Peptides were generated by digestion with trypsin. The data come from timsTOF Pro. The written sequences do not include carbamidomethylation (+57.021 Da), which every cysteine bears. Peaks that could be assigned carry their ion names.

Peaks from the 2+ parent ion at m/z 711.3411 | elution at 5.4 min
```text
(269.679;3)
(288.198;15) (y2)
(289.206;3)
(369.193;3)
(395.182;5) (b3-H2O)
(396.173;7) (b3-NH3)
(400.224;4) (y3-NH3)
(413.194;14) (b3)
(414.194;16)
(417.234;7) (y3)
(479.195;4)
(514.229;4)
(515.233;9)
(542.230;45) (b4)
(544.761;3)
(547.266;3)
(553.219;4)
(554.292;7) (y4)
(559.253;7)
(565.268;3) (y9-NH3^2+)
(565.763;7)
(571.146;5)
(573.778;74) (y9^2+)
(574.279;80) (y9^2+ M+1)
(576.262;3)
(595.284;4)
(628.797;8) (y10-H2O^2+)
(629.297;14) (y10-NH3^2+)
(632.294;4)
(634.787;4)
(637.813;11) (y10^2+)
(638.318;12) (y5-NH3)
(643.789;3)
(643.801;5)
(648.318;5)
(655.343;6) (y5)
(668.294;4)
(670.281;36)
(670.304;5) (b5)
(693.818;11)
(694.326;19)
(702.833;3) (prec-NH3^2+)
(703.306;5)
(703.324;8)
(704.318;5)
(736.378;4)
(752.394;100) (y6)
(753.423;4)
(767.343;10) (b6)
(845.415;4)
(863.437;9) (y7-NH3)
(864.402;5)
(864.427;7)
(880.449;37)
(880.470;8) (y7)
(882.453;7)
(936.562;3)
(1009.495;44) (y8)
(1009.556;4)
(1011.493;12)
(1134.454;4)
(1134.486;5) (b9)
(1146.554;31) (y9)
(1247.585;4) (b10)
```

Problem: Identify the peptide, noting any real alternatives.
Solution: FQHEQPTHEIR
Estimated confidence: confident, 99%
Lower-ranked matches: none found

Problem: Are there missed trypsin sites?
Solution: None.

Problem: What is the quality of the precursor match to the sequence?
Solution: The m/z should be 711.3497 in theory, so the error is -12.0 ppm.

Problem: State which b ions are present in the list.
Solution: b3, b4, b5, b6, b9 and b10.